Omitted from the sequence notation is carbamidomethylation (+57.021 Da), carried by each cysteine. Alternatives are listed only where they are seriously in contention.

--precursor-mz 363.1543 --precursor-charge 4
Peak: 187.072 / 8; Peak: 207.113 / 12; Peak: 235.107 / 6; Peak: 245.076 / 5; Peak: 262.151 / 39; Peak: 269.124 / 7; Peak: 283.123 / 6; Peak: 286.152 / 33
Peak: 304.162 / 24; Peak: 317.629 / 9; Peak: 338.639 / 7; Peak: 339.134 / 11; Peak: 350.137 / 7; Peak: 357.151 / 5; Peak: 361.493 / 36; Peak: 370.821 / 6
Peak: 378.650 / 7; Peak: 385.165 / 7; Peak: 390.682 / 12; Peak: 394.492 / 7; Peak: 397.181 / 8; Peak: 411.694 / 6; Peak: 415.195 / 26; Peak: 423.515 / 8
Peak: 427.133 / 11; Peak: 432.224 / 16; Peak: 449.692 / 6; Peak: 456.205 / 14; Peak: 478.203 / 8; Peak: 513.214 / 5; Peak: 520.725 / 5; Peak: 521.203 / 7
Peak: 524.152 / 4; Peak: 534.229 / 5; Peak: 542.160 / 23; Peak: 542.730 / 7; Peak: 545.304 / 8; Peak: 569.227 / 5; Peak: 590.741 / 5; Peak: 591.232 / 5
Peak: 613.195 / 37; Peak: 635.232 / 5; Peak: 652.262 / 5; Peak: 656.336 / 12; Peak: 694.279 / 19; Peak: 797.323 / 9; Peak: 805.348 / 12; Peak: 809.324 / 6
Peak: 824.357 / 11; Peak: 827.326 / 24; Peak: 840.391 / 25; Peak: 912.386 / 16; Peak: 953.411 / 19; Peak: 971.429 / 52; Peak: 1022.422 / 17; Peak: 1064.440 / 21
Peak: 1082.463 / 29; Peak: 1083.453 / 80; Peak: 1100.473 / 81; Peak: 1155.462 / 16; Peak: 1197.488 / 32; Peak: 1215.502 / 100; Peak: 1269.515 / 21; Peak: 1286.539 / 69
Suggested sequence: YADEMKEIQER plus a calcium ion in place of two protons (+37.947 Da), site not determined - high
Taxon: Homo sapiens; Observed mass: 1448.588 Da
Assigned peaks: 304.162 y2 +ER, 432.224 y3 +Q, 545.304 y4 +I, 840.391 y6 +KE[+37.9469], 971.429 y7 +M, 1100.473 y8 +E, 1215.502 y9 +D, 1286.539 y10 +A, 235.107 b2 +YA, 350.137 b3 +D, 286.152 y2-H2O, 415.195 y3-NH3, 694.279 y5-H2O, 411.694 y6-H2O 2+, 953.411 y7-H2O, 1082.463 y8-H2O, 1083.453 y8-NH3, 1197.488 y9-H2O, 1269.515 y10-NH3, 207.113 a2, 187.072 internal-AD, 245.076 internal-DE, 427.133 internal-MKE[+37.9469]

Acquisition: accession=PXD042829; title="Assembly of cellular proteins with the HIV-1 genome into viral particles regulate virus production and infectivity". The material is from Homo sapiens. The sample: strain: Jurkat Flp-In T-REx; material: GFP-trap immunoprecipitate from cell lysate. Digestion was done with trypsin. The mass spectrometer was Q Exactive. Where isotope peaks gave a fragment's charge, it was converted to its singly charged m/z.